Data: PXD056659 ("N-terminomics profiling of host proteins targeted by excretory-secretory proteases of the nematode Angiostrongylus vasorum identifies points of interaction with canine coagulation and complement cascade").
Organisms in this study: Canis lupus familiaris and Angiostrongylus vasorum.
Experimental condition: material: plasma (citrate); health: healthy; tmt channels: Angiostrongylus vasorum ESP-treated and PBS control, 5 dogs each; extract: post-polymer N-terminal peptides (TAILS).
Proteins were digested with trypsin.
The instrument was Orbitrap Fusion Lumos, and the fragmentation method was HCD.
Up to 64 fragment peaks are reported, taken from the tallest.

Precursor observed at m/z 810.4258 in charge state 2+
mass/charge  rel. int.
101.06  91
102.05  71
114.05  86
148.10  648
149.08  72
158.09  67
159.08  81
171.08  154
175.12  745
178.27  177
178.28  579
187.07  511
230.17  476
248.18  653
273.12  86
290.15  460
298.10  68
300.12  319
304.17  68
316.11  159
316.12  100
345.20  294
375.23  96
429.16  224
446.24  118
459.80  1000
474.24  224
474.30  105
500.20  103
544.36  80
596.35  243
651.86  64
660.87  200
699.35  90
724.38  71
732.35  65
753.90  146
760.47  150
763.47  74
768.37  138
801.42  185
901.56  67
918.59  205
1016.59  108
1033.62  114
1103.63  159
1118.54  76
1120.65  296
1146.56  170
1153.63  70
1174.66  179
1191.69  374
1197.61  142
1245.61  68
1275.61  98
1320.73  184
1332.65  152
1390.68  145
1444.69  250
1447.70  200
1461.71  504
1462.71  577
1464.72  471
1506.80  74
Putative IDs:
1) [Acetyl]-AGEEASDSK[TMT6plex]VSLR: 0.99
Modified residues: acetylation on the N-terminus and a TMT 6/10/11-plex tag on K9; Theoretical neutral mass: 1618.8365 Da; Precursor mass error: +0.3 ppm; Bonds covered: 11 of 12
Fragment ions:
m/z 102.05: imm. E
m/z 114.05: b1
m/z 158.09: y1-NH3
m/z 159.08: internal-AS
m/z 171.08: b2
m/z 175.12: y1
m/z 187.07: internal-GE
m/z 230.17: whole tag
m/z 298.10: internal-GEE-H2O
m/z 300.12: b3
m/z 316.11: internal-GEE
m/z 375.23: y3
m/z 429.16: b4
m/z 459.80: y6(2+)
m/z 474.30: y4
m/z 500.20: b5
m/z 544.36: internal-SK[TMT6plex]V
m/z 596.35: y9(2+)
m/z 651.86: y10-H2O(2+)
m/z 660.87: y10(2+)
m/z 753.90: y12(2+)
m/z 801.42: parent-H2O(2+)
m/z 901.56: y6-NH3
m/z 918.59: y6
m/z 1016.59: y7-NH3
m/z 1033.62: y7
m/z 1103.63: y8-NH3
m/z 1120.65: y8
m/z 1174.66: y9-NH3
m/z 1191.69: y9
m/z 1245.61: b10
m/z 1320.73: y10
m/z 1332.65: b11
m/z 1506.80: y12